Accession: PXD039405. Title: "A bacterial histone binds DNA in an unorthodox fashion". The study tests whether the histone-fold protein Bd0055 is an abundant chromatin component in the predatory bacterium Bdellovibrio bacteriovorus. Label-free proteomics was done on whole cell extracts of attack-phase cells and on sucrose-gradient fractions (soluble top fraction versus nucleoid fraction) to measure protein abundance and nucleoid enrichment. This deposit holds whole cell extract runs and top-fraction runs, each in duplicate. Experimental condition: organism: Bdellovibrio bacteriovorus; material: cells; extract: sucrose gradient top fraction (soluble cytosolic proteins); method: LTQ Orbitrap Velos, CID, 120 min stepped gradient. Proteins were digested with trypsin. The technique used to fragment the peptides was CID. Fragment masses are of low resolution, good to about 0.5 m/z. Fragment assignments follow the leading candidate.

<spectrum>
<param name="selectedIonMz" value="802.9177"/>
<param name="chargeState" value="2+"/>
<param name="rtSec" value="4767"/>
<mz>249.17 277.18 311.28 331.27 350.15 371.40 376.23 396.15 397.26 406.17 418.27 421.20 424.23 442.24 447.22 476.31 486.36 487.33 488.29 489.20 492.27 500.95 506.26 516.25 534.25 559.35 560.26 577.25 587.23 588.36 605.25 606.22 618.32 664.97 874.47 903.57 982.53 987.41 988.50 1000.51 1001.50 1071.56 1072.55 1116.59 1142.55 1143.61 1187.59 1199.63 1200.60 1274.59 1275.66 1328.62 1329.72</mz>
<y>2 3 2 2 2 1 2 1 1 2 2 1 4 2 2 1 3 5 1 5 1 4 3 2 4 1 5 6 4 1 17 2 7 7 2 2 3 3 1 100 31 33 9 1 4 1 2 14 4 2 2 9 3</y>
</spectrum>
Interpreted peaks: 331.27 is y3 | 418.27 is y4 | 489.20 is y5 | 618.32 is y6 | 903.57 is y9 | 1000.51 is y10 | 500.95 is y10²⁺ | 1071.56 is y11 | 1142.55 is y12 | 1199.63 is y13 | 1328.62 is y14 | 664.97 is y14²⁺ | 277.18 is b2 | 406.17 is b3 | 534.25 is b5 | 605.25 is b6 | 987.41 is b10 | 1116.59 is b11 | 1187.59 is b12 | 1274.59 is b13 | 982.53 is y10-H2O | 516.25 is b5-H2O | 587.23 is b6-H2O | 249.17 is a2 | 506.26 is a5 | 577.25 is a6 | 588.36 is b6-H2O 13C | 606.22 is b6 13C | 988.50 is b10 13C | 1001.50 is y10 13C | 1072.55 is y11 13C | 1143.61 is y12 13C | 1200.60 is y13 13C | 1275.66 is b13 13C | 1329.72 is y14 13C
Potential peptides:
* LYEGAAPTAIEASPSK (confidence 0.99)
Modified residues: none
Elemental formula: C71H113N17O25
Theoretical neutral mass: 1603.8094 Da
Matched intensity: 89%
Bonds covered: 10 of 15
Taxon: Bdellovibrio bacteriovorus
Residues the ladder does not order: L1-Y2, T8-I10, P14-K16